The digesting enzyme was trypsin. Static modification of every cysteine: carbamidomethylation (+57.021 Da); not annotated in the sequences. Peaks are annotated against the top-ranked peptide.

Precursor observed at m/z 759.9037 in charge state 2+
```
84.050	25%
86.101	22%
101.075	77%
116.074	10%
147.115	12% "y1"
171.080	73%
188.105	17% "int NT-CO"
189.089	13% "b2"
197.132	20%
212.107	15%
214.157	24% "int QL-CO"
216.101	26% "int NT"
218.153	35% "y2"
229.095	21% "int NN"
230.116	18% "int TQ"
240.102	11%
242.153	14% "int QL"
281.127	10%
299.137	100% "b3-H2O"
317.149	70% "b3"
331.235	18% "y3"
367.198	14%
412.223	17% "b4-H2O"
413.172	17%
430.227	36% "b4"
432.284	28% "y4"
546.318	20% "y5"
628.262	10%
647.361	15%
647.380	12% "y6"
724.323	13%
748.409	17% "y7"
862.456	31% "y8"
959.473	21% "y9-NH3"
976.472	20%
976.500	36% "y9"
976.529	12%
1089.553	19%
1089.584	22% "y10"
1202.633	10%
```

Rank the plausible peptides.
STQLLNNTTNTLAK (0.99)

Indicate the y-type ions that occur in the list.
y1, y2, y3, y4, y5, y6, y7, y8, y9 and y10.